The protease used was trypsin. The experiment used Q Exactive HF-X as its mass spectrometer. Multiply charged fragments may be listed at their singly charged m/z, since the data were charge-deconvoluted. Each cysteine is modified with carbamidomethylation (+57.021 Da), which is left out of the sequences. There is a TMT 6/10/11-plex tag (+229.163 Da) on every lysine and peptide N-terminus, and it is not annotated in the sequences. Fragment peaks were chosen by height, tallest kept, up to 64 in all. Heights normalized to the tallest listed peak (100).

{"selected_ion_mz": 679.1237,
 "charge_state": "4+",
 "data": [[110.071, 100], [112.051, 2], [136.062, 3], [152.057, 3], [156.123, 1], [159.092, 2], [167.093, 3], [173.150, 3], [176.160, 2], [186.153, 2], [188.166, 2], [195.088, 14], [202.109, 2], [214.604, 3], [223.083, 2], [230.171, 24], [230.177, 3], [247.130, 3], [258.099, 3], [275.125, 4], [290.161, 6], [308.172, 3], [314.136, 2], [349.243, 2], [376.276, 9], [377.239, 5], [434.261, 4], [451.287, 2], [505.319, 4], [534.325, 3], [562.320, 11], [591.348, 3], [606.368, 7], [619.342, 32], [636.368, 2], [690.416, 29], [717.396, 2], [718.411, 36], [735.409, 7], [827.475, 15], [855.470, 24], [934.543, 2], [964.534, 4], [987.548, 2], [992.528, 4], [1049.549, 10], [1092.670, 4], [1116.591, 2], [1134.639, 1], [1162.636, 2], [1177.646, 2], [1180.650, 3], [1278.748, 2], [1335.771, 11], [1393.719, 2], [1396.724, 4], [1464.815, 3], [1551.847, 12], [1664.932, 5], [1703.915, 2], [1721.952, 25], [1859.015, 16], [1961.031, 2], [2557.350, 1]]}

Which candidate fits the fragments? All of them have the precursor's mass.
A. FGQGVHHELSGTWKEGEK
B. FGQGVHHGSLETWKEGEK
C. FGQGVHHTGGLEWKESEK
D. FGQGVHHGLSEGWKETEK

D
Matched ions (b and y): 12 for A, 15 for B, 11 for C and 21 for D.

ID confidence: 0.99
Ions assigned: y1 376.276; y2 505.319; y3 606.368; y4 735.409; y5 1092.670; y6 1278.748; y7 1335.771; y8 1464.815; y9 1551.847; y10 1664.932; y11 1721.952; y12 1859.015; b1 377.239; b2 434.261; b3 562.320; b4 619.342; b5 718.411; b6 855.470; b7 992.528; b8 1049.549; b9 1162.636; y4-H2O 717.396; a1 349.243; a3 534.325; a4 591.348; a5 690.416; a6 827.475; a7 964.534; a9 1134.639; int HG-CO 167.093; int HG 195.088; int HH-CO 247.130; int HH 275.125; int HGL 308.172; imm. H 110.071; imm. W 159.092; intact tag 230.171